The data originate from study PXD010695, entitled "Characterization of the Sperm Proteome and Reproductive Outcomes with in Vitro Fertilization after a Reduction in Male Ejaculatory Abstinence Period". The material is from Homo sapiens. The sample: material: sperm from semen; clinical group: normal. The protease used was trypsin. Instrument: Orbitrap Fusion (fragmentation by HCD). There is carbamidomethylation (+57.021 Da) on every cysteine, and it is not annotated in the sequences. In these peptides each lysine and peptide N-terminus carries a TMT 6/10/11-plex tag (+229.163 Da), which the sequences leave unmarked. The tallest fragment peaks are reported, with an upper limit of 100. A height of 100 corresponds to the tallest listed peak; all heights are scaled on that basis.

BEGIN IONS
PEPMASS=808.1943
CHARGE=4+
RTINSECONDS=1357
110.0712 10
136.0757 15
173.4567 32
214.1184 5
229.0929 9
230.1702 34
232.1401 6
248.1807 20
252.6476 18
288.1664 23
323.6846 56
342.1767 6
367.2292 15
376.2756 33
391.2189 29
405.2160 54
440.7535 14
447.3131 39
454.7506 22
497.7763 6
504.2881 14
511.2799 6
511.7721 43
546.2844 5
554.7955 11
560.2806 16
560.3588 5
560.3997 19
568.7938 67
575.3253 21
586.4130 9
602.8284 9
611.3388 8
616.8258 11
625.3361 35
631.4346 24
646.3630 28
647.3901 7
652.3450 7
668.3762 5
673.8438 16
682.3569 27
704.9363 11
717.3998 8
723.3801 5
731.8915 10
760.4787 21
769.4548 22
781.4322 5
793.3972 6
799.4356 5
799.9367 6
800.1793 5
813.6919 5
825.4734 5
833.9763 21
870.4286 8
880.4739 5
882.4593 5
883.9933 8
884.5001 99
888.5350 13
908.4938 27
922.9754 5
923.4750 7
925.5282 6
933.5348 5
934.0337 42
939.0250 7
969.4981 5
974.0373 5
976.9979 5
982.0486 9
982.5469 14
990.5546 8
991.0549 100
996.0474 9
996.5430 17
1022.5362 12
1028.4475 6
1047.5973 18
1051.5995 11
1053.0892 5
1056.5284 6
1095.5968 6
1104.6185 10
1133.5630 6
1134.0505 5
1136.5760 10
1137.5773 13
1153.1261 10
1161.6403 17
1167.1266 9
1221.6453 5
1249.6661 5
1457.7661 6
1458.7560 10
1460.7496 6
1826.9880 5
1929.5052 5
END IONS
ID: HHAAYVNNLNVTEEKYQEALAK
Posterior probability: 99%
Chemical formula: C136[13C]12H232N35[15N]3O42 | Monoisotopic mass: 3228.7500 Da | Precursor error: -0.6 ppm | Share of listed intensity explained: 75% | Bond coverage: 21 of 21 | Source protein: Superoxide dismutase [Mn], mitochondrial (SOD2, P04179) | Measured neutral mass: 3228.748 Da | Order not shown by the fragments: none
Matched peaks: 110.0712 -> Imm-H; 136.0757 -> Imm-Y; 214.1184 -> internal VN; 229.0929 -> internal NN; 230.1702 -> tag ion; 252.6476 -> b2(2+); 288.1664 -> b3(2+); 323.6846 -> b4(2+); 342.1767 -> internal NNL; 367.2292 -> b1; 376.2756 -> y1; 405.2160 -> b5(2+); 447.3131 -> y2; 454.7506 -> b6(2+); 504.2881 -> b2; 511.7721 -> b7(2+); 560.2806 -> b8-NH3(2+); 560.3997 -> y3; 568.7938 -> b8(2+); 575.3253 -> b3; 616.8258 -> b9-NH3(2+); 625.3361 -> b9(2+); 631.4346 -> y4; 646.3630 -> b4; 673.8438 -> b10-NH3(2+); 682.3569 -> b10(2+); 704.9363 -> y8(2+); 717.3998 -> internal TEEK; 723.3801 -> b11-NH3(2+); 731.8915 -> b11(2+); 760.4787 -> y5; 769.4548 -> y9(2+); 833.9763 -> y10(2+); 884.5001 -> y11(2+); 888.5350 -> y6; 908.4938 -> b6; 925.5282 -> y12-NH3(2+); 934.0337 -> y12(2+); 982.0486 -> y13-H2O(2+); 982.5469 -> y13-NH3(2+); 991.0549 -> y13(2+); 1022.5362 -> b7; 1047.5973 -> y14(2+); 1051.5995 -> y7; 1104.6185 -> y15(2+); 1136.5760 -> b8; 1137.5773 -> b8 13C; 1153.1261 -> y16-NH3(2+); 1161.6403 -> y16(2+); 1249.6661 -> b9